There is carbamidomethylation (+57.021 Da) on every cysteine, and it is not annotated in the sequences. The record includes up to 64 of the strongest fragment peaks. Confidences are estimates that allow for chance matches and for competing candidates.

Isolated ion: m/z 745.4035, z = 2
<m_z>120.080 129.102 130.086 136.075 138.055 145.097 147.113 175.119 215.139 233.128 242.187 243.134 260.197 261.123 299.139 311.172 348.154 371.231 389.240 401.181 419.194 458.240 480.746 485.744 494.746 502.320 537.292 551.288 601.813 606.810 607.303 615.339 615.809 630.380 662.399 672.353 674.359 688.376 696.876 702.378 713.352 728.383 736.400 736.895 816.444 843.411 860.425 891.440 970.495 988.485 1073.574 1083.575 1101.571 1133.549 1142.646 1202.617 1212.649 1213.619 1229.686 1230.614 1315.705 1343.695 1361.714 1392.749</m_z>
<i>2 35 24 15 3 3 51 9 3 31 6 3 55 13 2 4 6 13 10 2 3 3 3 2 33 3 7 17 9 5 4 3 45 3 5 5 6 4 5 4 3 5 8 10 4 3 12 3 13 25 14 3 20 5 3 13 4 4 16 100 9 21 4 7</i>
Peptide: PYSAVRGEQLEIK, 0.50 or PYSAVRGEQIEIK, 0.50
Measured neutral mass: 1488.792 Da
Peaks accounted for for the leading candidate: y1-H2O = 129.102; y1-NH3 = 130.086; imm(Y) = 136.075; y1 = 147.113; internal LE-CO = 215.139; a2 = 233.128; y2-H2O = 242.187; internal LE = 243.134; y2 = 260.197; b2 = 261.123; b3 = 348.154; y3-H2O = 371.231; y3 = 389.240; b4-H2O = 401.181; b4 = 419.194; b9-H2O(2+) = 485.744; b9(2+) = 494.746; y4 = 502.320; b10(2+) = 551.288; b11-H2O(2+) = 606.810; b11-NH3(2+) = 607.303; y11(2+) = 615.339; b11(2+) = 615.809; y5 = 630.380; b12(2+) = 672.353; b6 = 674.359; y12(2+) = 696.876; prec-H2O(2+) = 736.400; prec-NH3(2+) = 736.895; y7 = 816.444; b8 = 860.425; b9 = 988.485; a10 = 1073.574; b10 = 1101.571; y10 = 1142.646; a11 = 1202.617; y11-NH3 = 1212.649; y11 = 1229.686; b11 = 1230.614; a12 = 1315.705; b12 = 1343.695; y12 = 1392.749

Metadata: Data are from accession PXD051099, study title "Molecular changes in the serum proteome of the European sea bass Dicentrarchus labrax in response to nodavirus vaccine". Species sampled: Dicentrarchus labrax. The sample: material: blood serum. The peptides come from proteins digested with trypsin. MS used: Orbitrap Exploris 480.